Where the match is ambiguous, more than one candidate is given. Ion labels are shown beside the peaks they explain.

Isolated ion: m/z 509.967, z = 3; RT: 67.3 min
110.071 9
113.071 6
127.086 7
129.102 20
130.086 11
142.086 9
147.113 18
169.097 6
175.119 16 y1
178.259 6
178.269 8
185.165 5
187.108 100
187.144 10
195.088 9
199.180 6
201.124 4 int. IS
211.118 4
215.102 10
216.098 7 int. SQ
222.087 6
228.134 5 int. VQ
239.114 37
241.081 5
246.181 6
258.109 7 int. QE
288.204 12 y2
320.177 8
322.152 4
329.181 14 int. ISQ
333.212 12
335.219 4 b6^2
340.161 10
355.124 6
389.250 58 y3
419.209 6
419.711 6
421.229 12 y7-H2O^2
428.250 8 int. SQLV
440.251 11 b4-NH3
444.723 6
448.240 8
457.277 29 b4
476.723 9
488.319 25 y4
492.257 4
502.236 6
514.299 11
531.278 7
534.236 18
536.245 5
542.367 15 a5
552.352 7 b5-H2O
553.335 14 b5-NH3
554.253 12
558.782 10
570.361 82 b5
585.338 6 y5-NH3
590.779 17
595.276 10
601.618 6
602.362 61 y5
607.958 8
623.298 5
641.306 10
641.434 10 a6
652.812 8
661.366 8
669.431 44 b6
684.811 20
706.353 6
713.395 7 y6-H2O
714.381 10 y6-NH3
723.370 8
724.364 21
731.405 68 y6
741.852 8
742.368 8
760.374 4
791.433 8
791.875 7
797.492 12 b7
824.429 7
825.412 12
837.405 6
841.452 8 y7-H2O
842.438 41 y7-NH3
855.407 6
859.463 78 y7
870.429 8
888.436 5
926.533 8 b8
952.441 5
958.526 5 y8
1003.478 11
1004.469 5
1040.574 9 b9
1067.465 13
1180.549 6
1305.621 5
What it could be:
  KISQLVQENVTLR: firm, 99%
Molecular formula: C66H118N20O21
Theoretical neutral mass: 1526.8780 Da
Intensity explained: 50%
Backbone bonds with an ion: 9 of 12
Protein's organism: Saccharomyces cerevisiae
Neutral mass: 1526.879 Da
Order not shown by the fragments: K1-Q4
Probably co-isolated: DVTHTLGMLDDNKM[Oxidation]DSVK [z=4] - 147.113 is y1 | 215.102 is b2 | 246.181 is y2 | 333.212 is y3 | 448.240 is y4 | 554.253 is b5 | 595.276 is y5 | 723.370 is y6 | 724.364 is b7 | 855.407 is b8 | 952.441 is y8 | 1067.465 is y9 | 1180.549 is y10

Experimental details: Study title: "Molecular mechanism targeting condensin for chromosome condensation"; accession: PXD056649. The biological source of the sample is Saccharomyces cerevisiae. Sample conditions: material: recombinant full-length Sgo1 with condensin holo-complex; treatment: BS3 crosslinking; extract: gel band, GluC then trypsin digest. Digestion was done with trypsin. Analysis was carried out on Orbitrap Fusion Lumos.